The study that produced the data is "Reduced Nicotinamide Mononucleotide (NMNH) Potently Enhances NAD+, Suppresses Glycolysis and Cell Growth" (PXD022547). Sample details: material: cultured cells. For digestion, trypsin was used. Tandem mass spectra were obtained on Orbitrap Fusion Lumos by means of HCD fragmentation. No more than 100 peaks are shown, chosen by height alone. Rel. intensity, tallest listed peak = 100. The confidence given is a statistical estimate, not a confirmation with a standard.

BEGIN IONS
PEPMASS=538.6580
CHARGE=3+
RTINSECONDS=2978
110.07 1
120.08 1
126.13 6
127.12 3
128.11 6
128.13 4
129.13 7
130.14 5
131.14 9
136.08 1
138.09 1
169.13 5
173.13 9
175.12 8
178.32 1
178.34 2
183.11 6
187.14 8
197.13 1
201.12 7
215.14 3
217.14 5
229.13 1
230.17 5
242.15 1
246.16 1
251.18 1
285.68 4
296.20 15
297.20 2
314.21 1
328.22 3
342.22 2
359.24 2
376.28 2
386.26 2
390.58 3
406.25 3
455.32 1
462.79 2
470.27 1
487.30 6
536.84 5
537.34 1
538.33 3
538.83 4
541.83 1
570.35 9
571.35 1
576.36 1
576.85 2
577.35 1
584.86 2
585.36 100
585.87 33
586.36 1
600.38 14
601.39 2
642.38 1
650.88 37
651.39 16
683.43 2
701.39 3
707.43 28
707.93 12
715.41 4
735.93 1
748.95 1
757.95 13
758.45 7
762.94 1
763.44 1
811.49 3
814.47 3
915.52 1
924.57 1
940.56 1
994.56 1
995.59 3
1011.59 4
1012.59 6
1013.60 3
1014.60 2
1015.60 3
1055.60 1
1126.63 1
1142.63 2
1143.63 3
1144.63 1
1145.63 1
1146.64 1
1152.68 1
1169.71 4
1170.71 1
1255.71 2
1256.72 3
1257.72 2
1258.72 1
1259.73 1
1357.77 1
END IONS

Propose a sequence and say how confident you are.
- VTIMPK[TMT6plex]DIQLAR, 0.99

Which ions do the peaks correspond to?
reporter (126.13), reporter (127.12), reporter (128.13), reporter (129.13), reporter (130.14), reporter (131.14), a2 (173.13), y1 (175.12), b2-18 (183.11), int. TI-28 (187.14), int. TI-18 (197.13), b2 (201.12), int. TI (215.14), y2-17 (229.13), cleaved tag (230.17), int. IQ (242.15), y2 (246.16), b3-18 (296.20), b3-18+i (297.20), b3 (314.21), y3-17 (342.22), y3 (359.24), int. PK[TMT6plex] (455.32), y4-17 (470.27), y4 (487.30), y7^2 (536.84), y7^2+i (537.34), int. PK[TMT6plex]D (570.35), int. PK[TMT6plex]D+i (571.35), y8-18^2 (576.36), y8-17^2 (576.85), y8-17^2+i (577.35), y8^2 (585.36), y8^2+i (585.87), y8^2+2i (586.36), y5 (600.38), y5+i (601.39), y9-17^2 (642.38), y9^2 (650.88), y9^2+i (651.39), int. PK[TMT6plex]DI (683.43), int. MPK[TMT6plex]D (701.39), y10^2 (707.43), y10^2+i (707.93), y6 (715.41), y11-18^2 (748.95), y11^2 (757.95), y11^2+i (758.45), int. PK[TMT6plex]DIQ (811.49), int. PK[TMT6plex]DIQL (924.57), y8-17 (1152.68), y8 (1169.71), y8+i (1170.71)

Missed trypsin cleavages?
Count: 1. Location: after K6.

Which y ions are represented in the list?
y1, y2, y3, y4, y5, y6, y7, y8, y9, y10 and y11.

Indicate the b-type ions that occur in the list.
b2 and b3.

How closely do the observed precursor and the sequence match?
With a calculated m/z of 538.6585, the error comes to -1.0 ppm.